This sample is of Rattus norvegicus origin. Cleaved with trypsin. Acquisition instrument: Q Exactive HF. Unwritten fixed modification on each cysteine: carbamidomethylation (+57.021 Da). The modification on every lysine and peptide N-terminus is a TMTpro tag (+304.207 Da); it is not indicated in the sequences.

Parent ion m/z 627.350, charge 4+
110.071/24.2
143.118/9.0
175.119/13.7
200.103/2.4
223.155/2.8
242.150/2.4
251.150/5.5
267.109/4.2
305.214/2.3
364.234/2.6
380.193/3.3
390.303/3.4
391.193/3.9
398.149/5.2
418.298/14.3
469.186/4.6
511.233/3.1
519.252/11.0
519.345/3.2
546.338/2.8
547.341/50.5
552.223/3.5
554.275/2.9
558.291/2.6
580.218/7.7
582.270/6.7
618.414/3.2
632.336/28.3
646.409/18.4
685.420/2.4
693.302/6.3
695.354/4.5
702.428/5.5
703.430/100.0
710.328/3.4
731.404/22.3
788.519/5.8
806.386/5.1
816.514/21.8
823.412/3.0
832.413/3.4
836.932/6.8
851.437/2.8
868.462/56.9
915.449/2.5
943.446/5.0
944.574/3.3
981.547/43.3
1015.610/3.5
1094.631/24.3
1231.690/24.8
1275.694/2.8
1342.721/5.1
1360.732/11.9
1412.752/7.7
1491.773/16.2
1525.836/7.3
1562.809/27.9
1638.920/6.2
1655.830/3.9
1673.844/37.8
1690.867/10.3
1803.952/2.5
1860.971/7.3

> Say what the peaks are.
* 175.119 = y1 +R
* 391.193 = y3 +TD
* 519.252 = y4 +Q
* 632.336 = y5 +L
* 731.404 = y6 +V
* 868.462 = y7 +H
* 981.547 = y8 +I
* 1094.631 = y9 +L
* 1231.690 = y10 +H
* 1360.732 = y11 +E
* 1491.773 = y12 +M
* 1562.809 = y13 +A
* 1690.867 = y14 +Q
* 1803.952 = y15 +I
* 1860.971 = y16 +G
* 418.298 = b1 +L
* 547.341 = b2 +E
* 646.409 = b3 +V
* 703.430 = b4 +G
* 816.514 = b5 +I
* 944.574 = b6 +Q
* 1015.610 = b7 +A
* 1275.694 = b9 +ME
* 1412.752 = b10 +H
* 1525.836 = b11 +L
* 1638.920 = b12 +I
* 851.437 = y7-NH3
* 1342.721 = y11-H2O
* 1673.844 = y14-NH3
* 836.932 = y14-H2O²⁺
* 685.420 = b4-H2O
* 390.303 = a1
* 519.345 = a2
* 618.414 = a3
* 788.519 = a5
* 200.103 = int. QA
* 223.155 = int. HL-CO
* 242.150 = int. IQ
* 251.150 = int. HL
* 267.109 = int. EH
* 364.234 = int. HLI
* 380.193 = int. EHL
* 398.149 = int. MEH
* 469.186 = int. AMEH
* 511.233 = int. MEHL
* 110.071 = H immonium
* 305.214 = cleaved tag

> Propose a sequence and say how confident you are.
LEVGIQAMEHLIHVLQTDR 99%

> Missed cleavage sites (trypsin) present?
It has none.

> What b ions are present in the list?
b1, b2, b3, b4, b5, b6, b7, b9, b10, b11 and b12.

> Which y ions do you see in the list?
y1, y3, y4, y5, y6, y7, y8, y9, y10, y11, y12, y13, y14, y15 and y16.

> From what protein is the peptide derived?
General vesicular transport factor p115 (Uso1, P41542), residues 55 to 73.